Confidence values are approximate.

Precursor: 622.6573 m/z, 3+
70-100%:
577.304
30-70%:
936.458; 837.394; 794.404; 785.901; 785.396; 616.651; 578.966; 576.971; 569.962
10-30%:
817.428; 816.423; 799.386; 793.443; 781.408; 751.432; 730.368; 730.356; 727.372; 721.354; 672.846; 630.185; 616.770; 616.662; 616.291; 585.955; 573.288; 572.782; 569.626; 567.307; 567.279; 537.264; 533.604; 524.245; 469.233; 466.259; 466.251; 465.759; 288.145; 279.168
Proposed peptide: HPADFTPAVHASLDKFL
Conf.: low
Other contenders: HPADFTPAVHASLDKFI - low
Neutral mass: 1864.950 Da
Annotated peaks for the leading candidate: {"y2": 279.168, "b3-H2O": 288.145, "y8++": 465.759, "y8++ isotope": 466.259, "b10++": 537.264, "b11++": 572.782, "y16+++": 576.971, "y16+++ isotope": 577.304, "b12++": 616.291, "prec-H2O+++": 616.651, "b13++": 672.846, "b14-H2O++": 721.354, "b14++": 730.356, "b15-H2O++": 785.396, "b15-NH3++": 785.901, "y7": 793.443, "b15++": 794.404, "y15++": 816.423, "b8": 837.394, "b9": 936.458}

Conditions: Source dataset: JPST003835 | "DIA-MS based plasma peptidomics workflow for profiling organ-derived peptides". Organism(s): Mus musculus. Sample details: material: plasma; extract: endogenous peptide extract. Enzyme field: none; sample not digested. The measurements were made on timsTOF HT.